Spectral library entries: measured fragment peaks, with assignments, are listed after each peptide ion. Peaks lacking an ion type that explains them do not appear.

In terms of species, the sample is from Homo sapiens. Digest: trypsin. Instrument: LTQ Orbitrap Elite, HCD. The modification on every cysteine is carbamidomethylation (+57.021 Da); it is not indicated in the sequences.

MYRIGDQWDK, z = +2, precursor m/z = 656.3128
129.102	465	y(1)-H2O
130.086	345	y(1)-NH3
136.075	60	immonium Y
147.113	482	y(1)
159.091	501	immonium W
244.128	78	y(2)-H2O
245.113	52	y(2)-NH3
262.140	408	y(2)
267.116	188	a(2)
295.111	45	b(2)
434.187	81	b(3)-NH3
448.219	149	y(3)
451.213	150	b(3)
536.299	45	a(4)
564.294	53	b(4)
576.279	110	y(4)
590.789	34	y(9)^2+
621.316	44	b(5)
647.304	51	p-H2O^2+
647.801	86	p-NH3^2+
736.344	999	b(6)
748.324	83	y(6)
836.407	46	a(7)
861.411	73	y(7)
864.402	579	b(7)
1000.481	65	y(8)-NH3
1017.499	51	y(8)
1022.490	312	a(8)
1050.482	159	b(8)
1165.511	542	b(9)
1180.572	38	y(9)
Match confidence: 99%